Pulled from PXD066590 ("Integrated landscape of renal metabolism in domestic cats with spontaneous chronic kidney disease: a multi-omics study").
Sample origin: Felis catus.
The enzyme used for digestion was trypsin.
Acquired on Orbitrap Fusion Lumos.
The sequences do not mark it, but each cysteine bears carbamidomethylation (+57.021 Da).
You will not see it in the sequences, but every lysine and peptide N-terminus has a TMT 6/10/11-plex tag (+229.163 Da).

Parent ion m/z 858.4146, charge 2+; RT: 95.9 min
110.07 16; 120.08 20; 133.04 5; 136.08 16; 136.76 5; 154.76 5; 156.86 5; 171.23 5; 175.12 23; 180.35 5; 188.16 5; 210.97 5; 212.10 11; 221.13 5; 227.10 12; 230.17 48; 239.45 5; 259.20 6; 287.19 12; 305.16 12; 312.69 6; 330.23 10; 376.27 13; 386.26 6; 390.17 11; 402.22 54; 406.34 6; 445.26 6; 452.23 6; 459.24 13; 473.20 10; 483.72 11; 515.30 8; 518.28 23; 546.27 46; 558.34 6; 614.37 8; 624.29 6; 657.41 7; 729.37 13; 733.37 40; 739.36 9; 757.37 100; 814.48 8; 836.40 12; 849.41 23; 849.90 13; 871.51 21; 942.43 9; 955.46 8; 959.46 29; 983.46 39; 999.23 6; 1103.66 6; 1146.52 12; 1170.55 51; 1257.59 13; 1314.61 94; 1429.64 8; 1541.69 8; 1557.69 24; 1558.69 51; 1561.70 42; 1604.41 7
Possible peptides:
- GDGSPNPEYTFFR	very strong
Molecular formula: C75[13C]4H111N18[15N]O24; Calculated mass: 1714.8154 Da; Explained intensity: 70%; Species: Felis catus; Observed mass: 1714.815 Da; Residues whose order the peaks leave open: P5-N6, P7-E8, T10-F12
Fragment ions: 757.37 b6; 1314.61 y11; 402.22 b2; 1170.55 y9; 230.17 cleaved tag; 546.27 b4; 733.37 y5; 983.46 b8; 959.46 y7; 849.41 parent-H2O(2+); 518.28 a4; 175.12 y1; 120.08 Imm-F; 136.08 Imm-Y; 849.90 parent-NH3(2+); 1257.59 y10; 729.37 a6; 459.24 b3; 287.19 b1; 1146.52 b9; 305.16 y2-NH3; 227.10 internal PE; 836.40 b7-H2O; 390.17 internal PEY; 212.10 internal PN; 942.43 y7-NH3; 739.36 b6-H2O; 1429.64 y12; 955.46 a8; 259.20 a1; 452.23 y3-NH3
Probably mixed in: GVEVTVGHEQEEGGKWPYAGTAEAIK (4+, m/z 858.21): 376.27 y1; 386.26 b2; 515.30 b3; 614.37 b4; 814.48 b6; 871.51 b7